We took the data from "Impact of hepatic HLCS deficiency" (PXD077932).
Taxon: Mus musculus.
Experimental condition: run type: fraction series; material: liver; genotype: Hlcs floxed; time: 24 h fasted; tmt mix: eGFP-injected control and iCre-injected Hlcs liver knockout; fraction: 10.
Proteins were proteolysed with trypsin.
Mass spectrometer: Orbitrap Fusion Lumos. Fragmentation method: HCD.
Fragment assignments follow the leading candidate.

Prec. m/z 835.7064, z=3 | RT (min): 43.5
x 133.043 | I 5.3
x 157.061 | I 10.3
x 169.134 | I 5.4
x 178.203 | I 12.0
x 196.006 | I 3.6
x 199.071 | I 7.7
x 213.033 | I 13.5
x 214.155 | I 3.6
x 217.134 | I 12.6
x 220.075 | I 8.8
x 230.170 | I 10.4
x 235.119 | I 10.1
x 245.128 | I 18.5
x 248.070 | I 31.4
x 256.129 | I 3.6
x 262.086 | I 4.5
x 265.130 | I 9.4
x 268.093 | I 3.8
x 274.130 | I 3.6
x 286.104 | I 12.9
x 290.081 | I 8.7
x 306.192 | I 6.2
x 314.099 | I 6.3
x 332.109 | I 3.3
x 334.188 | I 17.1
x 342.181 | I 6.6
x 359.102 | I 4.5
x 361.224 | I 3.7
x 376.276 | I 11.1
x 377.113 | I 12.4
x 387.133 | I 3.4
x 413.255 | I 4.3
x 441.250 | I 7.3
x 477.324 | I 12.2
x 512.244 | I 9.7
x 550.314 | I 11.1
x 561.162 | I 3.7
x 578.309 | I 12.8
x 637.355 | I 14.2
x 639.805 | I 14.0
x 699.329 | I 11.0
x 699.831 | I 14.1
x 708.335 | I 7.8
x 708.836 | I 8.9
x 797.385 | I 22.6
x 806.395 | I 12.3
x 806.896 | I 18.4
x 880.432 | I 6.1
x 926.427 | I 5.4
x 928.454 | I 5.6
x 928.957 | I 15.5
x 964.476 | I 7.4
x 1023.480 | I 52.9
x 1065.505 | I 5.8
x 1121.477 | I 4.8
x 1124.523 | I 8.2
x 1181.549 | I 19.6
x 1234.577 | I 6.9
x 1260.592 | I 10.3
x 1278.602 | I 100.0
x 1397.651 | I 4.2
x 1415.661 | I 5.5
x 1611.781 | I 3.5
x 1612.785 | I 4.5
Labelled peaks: 133.043 is imm. C(cam), 217.134 is PF-CO internal, 220.075 is a2, 230.170 is cleaved tag, 235.119 is HP internal, 245.128 is PF internal, 248.070 is b2, 256.129 is PGT internal, 262.086 is C(cam)T internal, 290.081 is C(cam)E internal, 314.099 is ESD-H2O internal, 332.109 is ESD internal, 334.188 is PVH internal, 342.181 is PFP internal, 359.102 is b3-H2O, 376.276 is y1, 377.113 is b3, 387.133 is PEC(cam) internal, 441.250 is PFPV internal, 477.324 is y2, 512.244 is y6++, 561.162 is b5-H2O, 578.309 is PFPVH internal, 637.355 is y3, 639.805 is y9++, 699.329 is y10-H2O++, 699.831 is y10-H2O++ isotope, 708.335 is y10++, 708.836 is y10++ isotope, 797.385 is y4, 806.395 is y12++, 806.896 is y12++ isotope, 926.427 is y5, 928.454 is y14++, 1023.480 is y6, 1124.523 is y7, 1181.549 is y8, 1260.592 is y9-H2O, 1278.602 is y9, 1397.651 is y10-H2O, 1415.661 is y10, 1611.781 is y12, 1612.785 is y12 isotope
ID: SC(cam)ESDAPFPVHPGTPEC(cam)C(cam)TK(tmt)
Match probability: 99%
Elemental formula: C102[13C]4H162N27[15N]O36S3
Matched intensity: 78%